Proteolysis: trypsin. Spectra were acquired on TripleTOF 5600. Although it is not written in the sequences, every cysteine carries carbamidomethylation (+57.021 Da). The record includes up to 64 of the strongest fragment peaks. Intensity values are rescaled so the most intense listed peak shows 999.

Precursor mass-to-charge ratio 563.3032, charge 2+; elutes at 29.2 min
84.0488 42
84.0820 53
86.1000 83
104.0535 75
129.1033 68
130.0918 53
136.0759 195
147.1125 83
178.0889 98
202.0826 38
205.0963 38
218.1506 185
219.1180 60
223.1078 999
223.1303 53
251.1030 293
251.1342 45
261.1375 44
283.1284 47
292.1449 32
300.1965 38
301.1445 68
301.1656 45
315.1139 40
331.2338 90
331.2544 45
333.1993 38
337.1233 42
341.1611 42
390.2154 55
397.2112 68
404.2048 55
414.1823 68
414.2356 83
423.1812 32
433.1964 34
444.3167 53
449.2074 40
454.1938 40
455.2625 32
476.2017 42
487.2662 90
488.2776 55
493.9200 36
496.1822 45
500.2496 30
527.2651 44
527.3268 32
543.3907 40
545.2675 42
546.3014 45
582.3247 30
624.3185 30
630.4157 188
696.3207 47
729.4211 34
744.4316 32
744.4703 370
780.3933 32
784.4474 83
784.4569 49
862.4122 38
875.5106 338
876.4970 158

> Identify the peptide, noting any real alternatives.
SYMNSVLLAK
Probability correct: 99%

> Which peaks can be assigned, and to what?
{"Imm-K-NH3": 84.0820, "Imm-M": 104.0535, "y1-H2O": 129.1033, "Imm-Y": 136.0759, "y1": 147.1125, "int(NS)": 202.0826, "y2": 218.1506, "a2": 223.1078, "b2": 251.1030, "y3": 331.2338, "int(NSVL)": 414.2356, "y4": 444.3167, "b4": 496.1822, "y5": 543.3907, "y6": 630.4157, "y7": 744.4703, "y8": 875.5106}